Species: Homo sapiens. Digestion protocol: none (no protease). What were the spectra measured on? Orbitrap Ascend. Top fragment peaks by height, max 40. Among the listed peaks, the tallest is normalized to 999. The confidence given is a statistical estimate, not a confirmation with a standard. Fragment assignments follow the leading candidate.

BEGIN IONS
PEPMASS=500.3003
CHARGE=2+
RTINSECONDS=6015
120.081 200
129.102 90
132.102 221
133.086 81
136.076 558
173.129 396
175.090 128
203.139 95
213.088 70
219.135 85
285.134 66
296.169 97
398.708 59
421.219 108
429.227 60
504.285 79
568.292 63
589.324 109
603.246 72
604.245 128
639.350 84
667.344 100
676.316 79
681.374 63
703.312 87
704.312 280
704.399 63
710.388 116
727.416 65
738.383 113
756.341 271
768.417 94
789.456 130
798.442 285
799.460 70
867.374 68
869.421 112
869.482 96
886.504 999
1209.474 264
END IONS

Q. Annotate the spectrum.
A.
  132.102 y1 +L
  203.139 y2 +A
  789.456 y7
  886.504 y8 +P
  869.482 y8-NH3
  667.344 b6-NH3

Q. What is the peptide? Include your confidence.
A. {"LPDMVKIAL": "99%"}

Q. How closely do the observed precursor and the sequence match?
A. Using the theoretical m/z of 500.2990, one obtains an error of +2.6 ppm.

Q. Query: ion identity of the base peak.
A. The peak at m/z 886.504 belongs to y8, i.e. the last 8 residues (PDMVKIAL), charge 1+.